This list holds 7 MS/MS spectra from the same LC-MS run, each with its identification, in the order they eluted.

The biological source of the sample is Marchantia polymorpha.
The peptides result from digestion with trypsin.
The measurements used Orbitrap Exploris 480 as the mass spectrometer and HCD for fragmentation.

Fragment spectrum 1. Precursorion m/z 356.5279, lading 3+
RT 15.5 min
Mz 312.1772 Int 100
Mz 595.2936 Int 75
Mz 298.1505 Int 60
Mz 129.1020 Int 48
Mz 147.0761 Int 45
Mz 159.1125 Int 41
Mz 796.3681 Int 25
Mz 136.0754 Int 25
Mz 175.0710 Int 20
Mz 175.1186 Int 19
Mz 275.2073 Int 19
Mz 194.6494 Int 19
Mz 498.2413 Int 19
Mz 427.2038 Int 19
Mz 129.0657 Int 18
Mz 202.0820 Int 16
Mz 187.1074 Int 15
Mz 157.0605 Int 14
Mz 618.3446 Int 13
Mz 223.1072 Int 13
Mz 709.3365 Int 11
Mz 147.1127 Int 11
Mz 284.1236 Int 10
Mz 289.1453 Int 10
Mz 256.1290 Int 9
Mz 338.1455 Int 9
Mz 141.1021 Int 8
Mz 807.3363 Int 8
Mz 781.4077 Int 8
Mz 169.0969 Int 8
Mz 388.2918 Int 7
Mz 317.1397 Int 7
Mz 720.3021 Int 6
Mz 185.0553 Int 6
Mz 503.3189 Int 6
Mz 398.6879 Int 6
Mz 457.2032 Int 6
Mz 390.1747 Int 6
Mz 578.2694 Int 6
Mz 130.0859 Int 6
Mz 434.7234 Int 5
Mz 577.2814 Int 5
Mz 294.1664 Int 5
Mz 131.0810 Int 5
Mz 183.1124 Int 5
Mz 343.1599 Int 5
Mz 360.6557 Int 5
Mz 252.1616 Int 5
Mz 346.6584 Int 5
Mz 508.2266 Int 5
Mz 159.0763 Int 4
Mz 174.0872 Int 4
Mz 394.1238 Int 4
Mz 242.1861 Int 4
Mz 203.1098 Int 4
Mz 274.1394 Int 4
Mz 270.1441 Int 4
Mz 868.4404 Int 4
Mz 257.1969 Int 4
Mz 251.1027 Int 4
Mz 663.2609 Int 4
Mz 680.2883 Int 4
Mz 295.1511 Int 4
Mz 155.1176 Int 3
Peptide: KASYDDIKK (high)
PTMs: none
Theoretical neutral mass: 1066.5659 Da
Precursor mass error: -3.7 ppm
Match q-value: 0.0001
From protein: Glyceraldehyde-3-phosphate dehydrogenase (Mp_6g02290, A0AAF6BMP3)
Order taken from the database: K1-A2
Assignments:
- 129.1020: y1-H2O
- 136.0754: immonium Y
- 275.2073: y2
- 194.6494: y3++
- 618.3446: y5
- 147.1127: y1
- 781.4077: y6
- 388.2918: y3
- 503.3189: y4
- 130.0859: y1-NH3
- 434.7234: y7++
- 183.1124: b2-NH3
- 252.1616: y4++
- 270.1441: b3-NH3
- 868.4404: y7
- 257.1969: y2-H2O
- 663.2609: b6-NH3
- 680.2883: b6
Probable co-eluting peptide: SSVSNPADHR, charge 3, m/z 357.17; its peaks: b2 175.0710, y1 175.1186, b3 274.1394, y2 312.1772, y3 427.2038, y4 498.2413, y5 595.2936, y6 709.3365, y7 796.3681

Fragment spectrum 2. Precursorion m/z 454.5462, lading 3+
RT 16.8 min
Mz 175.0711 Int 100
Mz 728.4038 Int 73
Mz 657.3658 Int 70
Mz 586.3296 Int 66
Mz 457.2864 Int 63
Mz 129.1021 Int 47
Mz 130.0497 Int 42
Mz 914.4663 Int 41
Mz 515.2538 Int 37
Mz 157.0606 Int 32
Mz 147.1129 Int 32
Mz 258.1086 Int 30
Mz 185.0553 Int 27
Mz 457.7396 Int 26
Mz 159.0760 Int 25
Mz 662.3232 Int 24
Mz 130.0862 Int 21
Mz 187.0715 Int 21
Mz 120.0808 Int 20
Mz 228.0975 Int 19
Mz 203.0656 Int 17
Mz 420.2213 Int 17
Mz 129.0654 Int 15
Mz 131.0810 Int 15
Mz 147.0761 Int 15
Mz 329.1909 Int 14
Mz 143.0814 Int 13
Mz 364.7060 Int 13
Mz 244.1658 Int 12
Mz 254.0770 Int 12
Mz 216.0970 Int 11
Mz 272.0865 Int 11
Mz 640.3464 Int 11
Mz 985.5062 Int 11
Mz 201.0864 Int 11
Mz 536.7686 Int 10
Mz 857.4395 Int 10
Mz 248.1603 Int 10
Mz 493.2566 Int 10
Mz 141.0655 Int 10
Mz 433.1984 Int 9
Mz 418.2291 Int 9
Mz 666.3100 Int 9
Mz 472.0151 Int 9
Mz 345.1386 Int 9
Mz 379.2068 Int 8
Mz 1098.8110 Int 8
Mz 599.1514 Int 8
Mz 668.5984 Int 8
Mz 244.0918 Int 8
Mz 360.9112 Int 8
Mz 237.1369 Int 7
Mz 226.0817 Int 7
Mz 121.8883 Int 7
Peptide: DSSSAGEAAEGRPK (high)
PTMs: none
Theoretical neutral mass: 1360.6219 Da
Precursor mass error: -3.8 ppm
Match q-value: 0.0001
From protein: non-specific serine/threonine protein kinase (AXG93_1712s1300, A0A176W0C2)
Order taken from the database: D1-S2, G11-R12
Assignments:
- 175.0711: a2
- 728.4038: y7
- 657.3658: y6
- 586.3296: y5
- 457.2864: y4
- 129.1021: y1-H2O
- 914.4663: y9
- 147.1129: y1
- 258.1086: internal AGE
- 185.0553: b2-H2O
- 457.7396: y9++
- 159.0760: internal SA
- 130.0862: y1-NH3
- 187.0715: internal GE
- 203.0656: b2
- 420.2213: y8-H2O++
- 129.0654: internal AG
- 131.0810: internal SA-CO
- 329.1909: y6++
- 143.0814: internal AA
- 364.7060: y7++
- 244.1658: y2
- 216.0970: internal SAG
- 272.0865: b3-H2O
- 640.3464: y6-NH3
- 985.5062: y10
- 201.0864: internal EA
- 536.7686: y11++
- 857.4395: y8
- 493.2566: y10++
- 141.0655: internal SA-H2O
- 345.1386: internal SAGE

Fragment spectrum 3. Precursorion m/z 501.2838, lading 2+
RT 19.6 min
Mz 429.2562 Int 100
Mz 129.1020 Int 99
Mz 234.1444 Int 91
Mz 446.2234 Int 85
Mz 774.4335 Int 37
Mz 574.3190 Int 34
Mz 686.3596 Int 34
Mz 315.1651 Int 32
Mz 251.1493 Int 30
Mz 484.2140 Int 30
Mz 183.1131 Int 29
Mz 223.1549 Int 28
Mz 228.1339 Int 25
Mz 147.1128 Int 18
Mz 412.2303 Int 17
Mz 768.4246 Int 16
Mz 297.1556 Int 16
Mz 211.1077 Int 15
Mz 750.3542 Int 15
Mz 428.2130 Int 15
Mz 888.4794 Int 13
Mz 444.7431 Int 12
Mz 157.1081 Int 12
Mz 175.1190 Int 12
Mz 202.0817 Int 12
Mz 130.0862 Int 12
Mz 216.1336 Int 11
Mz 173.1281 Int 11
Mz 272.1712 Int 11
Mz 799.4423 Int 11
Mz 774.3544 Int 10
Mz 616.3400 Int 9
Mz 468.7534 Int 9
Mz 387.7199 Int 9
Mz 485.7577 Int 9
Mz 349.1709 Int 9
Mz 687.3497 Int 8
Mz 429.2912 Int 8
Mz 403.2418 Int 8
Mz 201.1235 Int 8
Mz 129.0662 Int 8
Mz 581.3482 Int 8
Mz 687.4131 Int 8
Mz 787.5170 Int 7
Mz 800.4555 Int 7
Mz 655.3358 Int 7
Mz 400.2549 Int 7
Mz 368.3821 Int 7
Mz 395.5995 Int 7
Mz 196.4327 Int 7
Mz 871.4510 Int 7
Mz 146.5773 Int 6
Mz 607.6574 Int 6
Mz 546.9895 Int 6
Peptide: LNSLKPDSK (high)
PTMs: none
Theoretical neutral mass: 1000.5553 Da
Precursor mass error: -2.3 ppm
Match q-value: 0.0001
From protein: SET domain-containing protein (AXG93_2255s1040, A0A176W8Z6)
Order taken from the database: none
Assignments:
- 129.1020: y1-H2O
- 234.1444: y2
- 446.2234: y4
- 774.4335: y7
- 574.3190: y5
- 315.1651: b3
- 183.1131: internal SL-H2O
- 228.1339: b2
- 147.1128: y1
- 768.4246: b7
- 297.1556: b3-H2O
- 211.1077: b2-NH3
- 428.2130: y4-H2O
- 888.4794: y8
- 444.7431: y8++
- 202.0817: internal NS
- 130.0862: y1-NH3
- 216.1336: y2-H2O
- 173.1281: internal SL-CO
- 387.7199: y7++
- 349.1709: y3
- 201.1235: internal SL
- 871.4510: y8-NH3

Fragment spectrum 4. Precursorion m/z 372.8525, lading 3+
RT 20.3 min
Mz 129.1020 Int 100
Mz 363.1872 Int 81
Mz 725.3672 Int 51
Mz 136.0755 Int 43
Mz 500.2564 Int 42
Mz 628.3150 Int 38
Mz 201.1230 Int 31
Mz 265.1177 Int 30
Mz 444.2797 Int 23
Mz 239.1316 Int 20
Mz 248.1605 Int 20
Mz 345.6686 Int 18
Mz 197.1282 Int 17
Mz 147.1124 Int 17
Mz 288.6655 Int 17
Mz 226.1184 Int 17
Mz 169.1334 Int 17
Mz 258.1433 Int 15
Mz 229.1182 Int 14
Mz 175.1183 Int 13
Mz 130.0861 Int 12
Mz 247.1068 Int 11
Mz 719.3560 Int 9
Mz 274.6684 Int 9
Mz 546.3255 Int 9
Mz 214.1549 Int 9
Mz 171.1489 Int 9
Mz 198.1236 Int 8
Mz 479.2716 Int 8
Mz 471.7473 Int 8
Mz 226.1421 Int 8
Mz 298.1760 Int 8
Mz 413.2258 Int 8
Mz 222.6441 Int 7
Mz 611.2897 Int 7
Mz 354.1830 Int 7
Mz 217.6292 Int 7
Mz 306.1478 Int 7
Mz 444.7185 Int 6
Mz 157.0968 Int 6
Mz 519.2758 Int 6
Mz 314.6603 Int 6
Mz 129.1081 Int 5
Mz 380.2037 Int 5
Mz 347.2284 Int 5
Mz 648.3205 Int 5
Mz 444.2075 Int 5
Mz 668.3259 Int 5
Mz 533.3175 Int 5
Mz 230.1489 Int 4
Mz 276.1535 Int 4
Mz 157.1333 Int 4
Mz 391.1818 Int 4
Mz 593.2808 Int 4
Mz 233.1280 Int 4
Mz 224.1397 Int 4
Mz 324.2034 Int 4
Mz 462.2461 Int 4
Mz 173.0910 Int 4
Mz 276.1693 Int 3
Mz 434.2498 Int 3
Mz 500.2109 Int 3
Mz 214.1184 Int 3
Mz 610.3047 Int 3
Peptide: VEYPQSHTR (high)
PTMs: none
Theoretical neutral mass: 1115.5360 Da
Precursor mass error: -0.3 ppm
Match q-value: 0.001
From protein: Protein kinase domain-containing protein (AXG93_2255s1090, A0A176W739)
Order taken from the database: V1-E2
Assignments:
- 363.1872: y6++
- 725.3672: y6
- 136.0755: immonium Y
- 500.2564: y4
- 628.3150: y5
- 201.1230: a2
- 226.1184: internal PQ
- 229.1182: b2
- 175.1183: y1
- 198.1236: internal PQ-CO
- 413.2258: y3
- 611.2897: y5-NH3
- 354.1830: y6-H2O++
- 306.1478: y5-NH3++
- 444.7185: y7++
- 314.6603: y5++
- 276.1693: y2
- 610.3047: y5-H2O
Probable co-eluting peptide: KHNVPVPVTK, charge 3, m/z 373.56; its peaks: y1 147.1124, y2 248.1605, y3 347.2284, b3 380.2037, y4 444.2797, b4 479.2716

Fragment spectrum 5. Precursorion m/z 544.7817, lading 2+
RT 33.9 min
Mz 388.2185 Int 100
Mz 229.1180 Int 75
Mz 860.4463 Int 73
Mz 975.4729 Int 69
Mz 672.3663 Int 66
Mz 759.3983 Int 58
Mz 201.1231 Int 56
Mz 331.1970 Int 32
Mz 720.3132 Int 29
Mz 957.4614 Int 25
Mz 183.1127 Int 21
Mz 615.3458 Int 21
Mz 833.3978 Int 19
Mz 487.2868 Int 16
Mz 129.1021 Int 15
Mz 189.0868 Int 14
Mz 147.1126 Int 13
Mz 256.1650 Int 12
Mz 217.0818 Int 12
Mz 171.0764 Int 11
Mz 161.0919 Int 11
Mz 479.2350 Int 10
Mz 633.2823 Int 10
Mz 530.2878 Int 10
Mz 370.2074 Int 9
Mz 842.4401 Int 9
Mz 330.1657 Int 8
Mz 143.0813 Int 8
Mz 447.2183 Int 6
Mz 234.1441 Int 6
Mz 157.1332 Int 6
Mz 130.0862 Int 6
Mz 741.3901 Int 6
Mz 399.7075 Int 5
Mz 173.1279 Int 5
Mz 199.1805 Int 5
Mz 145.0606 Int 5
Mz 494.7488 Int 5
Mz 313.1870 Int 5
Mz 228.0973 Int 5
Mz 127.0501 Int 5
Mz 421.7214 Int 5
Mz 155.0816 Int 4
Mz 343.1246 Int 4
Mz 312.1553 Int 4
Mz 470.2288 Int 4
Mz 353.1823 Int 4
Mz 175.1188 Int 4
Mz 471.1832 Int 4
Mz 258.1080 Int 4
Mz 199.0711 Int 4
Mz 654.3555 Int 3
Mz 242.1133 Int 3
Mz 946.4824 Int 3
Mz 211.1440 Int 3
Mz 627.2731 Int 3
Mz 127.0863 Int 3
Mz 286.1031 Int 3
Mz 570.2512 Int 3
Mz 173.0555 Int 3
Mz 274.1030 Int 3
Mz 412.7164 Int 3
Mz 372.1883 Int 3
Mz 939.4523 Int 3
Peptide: IDTSGAGVGPSK (high)
PTMs: none
Theoretical neutral mass: 1087.5510 Da
Precursor mass error: -1.9 ppm
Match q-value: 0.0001
Order taken from the database: A6-G7
Assignments:
- 388.2185: y4
- 229.1180: b2
- 860.4463: y10
- 975.4729: y11
- 672.3663: y8
- 759.3983: y9
- 201.1231: a2
- 331.1970: y3
- 957.4614: y11-H2O
- 615.3458: y7
- 487.2868: y5
- 129.1021: y1-H2O
- 189.0868: internal TS
- 147.1126: y1
- 217.0818: internal DT
- 171.0764: internal TS-H2O
- 161.0919: internal TS-CO
- 479.2350: y11-H2O++
- 370.2074: y4-H2O
- 842.4401: y10-H2O
- 330.1657: b3
- 234.1441: y2
- 130.0862: y1-NH3
- 741.3901: y9-H2O
- 145.0606: internal SG
- 313.1870: y3-H2O
- 127.0501: internal SG-H2O
- 421.7214: y10-H2O++
- 155.0816: internal GP
- 312.1553: b3-H2O
- 199.0711: internal DT-H2O
- 654.3555: y8-H2O
- 242.1133: internal GPS
- 127.0863: internal GP-CO

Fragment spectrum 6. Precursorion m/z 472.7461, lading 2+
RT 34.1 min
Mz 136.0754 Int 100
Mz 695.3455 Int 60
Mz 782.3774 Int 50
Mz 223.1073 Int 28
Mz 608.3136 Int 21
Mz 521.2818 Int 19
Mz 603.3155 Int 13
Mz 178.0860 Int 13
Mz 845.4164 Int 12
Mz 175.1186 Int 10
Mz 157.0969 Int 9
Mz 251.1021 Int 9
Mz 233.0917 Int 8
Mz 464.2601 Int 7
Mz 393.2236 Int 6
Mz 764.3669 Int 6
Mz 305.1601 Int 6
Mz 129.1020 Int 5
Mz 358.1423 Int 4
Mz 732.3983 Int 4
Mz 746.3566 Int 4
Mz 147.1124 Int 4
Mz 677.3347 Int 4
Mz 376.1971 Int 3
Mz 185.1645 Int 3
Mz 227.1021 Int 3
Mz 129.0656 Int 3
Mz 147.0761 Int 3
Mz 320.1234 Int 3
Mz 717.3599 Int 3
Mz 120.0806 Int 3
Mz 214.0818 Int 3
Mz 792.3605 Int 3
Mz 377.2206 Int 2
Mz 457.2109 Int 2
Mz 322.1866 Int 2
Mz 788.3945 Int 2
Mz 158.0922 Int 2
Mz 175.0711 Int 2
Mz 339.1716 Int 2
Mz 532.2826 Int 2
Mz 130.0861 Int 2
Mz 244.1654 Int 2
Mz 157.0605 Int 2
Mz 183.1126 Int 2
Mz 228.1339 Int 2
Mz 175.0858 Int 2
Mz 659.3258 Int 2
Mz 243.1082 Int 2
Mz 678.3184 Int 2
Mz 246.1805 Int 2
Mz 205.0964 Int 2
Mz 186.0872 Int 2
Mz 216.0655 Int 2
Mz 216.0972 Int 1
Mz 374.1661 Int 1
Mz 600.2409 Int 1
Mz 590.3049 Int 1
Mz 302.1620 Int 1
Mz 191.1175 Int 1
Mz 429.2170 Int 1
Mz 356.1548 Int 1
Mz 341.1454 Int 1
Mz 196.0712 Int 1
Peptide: VGANPEMVK (fairly high)
PTMs: none
Theoretical neutral mass: 943.4797 Da
Precursor mass error: -2.2 ppm
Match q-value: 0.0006
From protein: Peptidase M16C associated domain-containing protein (Mp_4g12970, A0AAF6B9C8)
Order taken from the database: P5-E6
Assignments:
- 603.3155: y5
- 845.4164: y8
- 157.0969: b2
- 129.1020: a2
- 147.1124: y1
- 717.3599: y6
- 377.2206: y3
- 788.3945: y7
- 130.0861: y1-NH3
- 228.1339: b3
- 246.1805: y2
- 302.1620: y5++
Probable co-eluting peptide: YSSSGAAFR, charge 2, m/z 473.22; its peaks: y1 175.1186, b2 251.1021, y2 322.1866, y3 393.2236, y4 464.2601, y5 521.2818, y6 608.3136, y7 695.3455, y8 782.3774

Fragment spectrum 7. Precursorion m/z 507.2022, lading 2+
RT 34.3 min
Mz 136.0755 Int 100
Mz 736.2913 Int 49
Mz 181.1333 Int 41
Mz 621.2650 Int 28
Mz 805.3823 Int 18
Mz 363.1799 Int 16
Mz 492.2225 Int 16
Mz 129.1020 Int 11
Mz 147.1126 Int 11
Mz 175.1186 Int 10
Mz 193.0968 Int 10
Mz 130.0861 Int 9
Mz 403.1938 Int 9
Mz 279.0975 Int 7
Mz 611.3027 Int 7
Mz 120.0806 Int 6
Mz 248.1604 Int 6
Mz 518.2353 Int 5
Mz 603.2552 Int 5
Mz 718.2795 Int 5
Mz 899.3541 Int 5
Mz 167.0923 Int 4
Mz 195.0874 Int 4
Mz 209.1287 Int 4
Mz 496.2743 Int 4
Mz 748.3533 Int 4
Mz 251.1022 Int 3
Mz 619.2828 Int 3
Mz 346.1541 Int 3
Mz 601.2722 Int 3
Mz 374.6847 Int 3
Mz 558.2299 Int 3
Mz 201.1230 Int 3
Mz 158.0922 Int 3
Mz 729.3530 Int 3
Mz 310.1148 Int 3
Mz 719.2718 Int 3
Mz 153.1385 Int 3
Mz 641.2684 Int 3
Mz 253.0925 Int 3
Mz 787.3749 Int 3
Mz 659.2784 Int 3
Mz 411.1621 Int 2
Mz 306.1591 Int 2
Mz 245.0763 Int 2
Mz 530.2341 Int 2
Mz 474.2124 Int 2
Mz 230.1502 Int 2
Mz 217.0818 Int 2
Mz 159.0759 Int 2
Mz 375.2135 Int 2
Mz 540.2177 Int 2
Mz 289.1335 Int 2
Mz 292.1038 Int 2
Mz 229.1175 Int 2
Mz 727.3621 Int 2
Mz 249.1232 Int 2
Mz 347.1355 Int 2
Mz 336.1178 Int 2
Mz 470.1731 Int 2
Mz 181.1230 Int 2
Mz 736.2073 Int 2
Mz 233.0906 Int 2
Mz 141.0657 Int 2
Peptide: GGYDEEGMR (high)
PTMs: none
Theoretical neutral mass: 1012.3920 Da
Precursor mass error: -2.1 ppm
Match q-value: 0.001
From protein: Protein kinase domain-containing protein (AXG93_2865s1050, A0A176W6P8)
Order taken from the database: none
Assignments:
- 136.0755: immonium Y
- 736.2913: y6
- 621.2650: y5
- 363.1799: y3
- 492.2225: y4
- 175.1186: y1
- 279.0975: internal YD
- 603.2552: y5-H2O
- 718.2795: y6-H2O
- 899.3541: y7
- 251.1022: internal YD-CO
- 346.1541: y3-NH3
- 158.0922: y1-NH3
- 719.2718: y6-NH3
- 306.1591: y2
- 245.0763: internal DE
- 474.2124: y4-H2O
- 217.0818: internal DE-CO
- 289.1335: y2-NH3
- 336.1178: internal GYD
- 470.1731: y8-NH3++